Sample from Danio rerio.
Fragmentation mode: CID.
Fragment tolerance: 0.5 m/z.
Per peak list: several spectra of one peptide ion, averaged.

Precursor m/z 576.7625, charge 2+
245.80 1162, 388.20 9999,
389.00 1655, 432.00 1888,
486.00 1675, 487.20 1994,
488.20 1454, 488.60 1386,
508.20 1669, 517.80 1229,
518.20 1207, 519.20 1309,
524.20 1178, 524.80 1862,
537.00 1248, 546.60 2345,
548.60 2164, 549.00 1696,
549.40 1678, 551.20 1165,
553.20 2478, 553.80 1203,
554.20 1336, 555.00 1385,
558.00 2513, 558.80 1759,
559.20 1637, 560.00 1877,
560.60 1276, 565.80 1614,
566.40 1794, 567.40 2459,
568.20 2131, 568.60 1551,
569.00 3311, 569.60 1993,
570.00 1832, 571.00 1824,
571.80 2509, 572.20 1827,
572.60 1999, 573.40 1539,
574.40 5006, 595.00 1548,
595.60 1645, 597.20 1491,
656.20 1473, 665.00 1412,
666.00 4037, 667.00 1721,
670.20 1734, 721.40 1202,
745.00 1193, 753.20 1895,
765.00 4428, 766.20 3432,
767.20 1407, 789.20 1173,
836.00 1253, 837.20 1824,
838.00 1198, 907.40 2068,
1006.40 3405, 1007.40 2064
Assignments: 388.20 (y4), 432.00 (b3), 487.20 (y5), 595.00 (b4), 666.00 (b5), 667.00 (b5 iso1), 721.40 (y7), 765.00 (b6), 907.40 (b8), 1006.40 (b9), 1007.40 (b9 iso1)
Call: E[Glu->pyro-Glu]C[Carbamidomethyl]C[Carbamidomethyl]YAVAAVK
Certainty: confident, 98%
Modifications: cyclisation to pyroglutamate on E1, carbamidomethylation on C2 and carbamidomethylation on C3; Chemical formula: C49H77N13O15S2; Monoisotopic mass: 1151.5104 Da; Explained intensity: 27%; Backbone bonds with an ion: 6 of 9; Residues the ladder does not order: E1-C3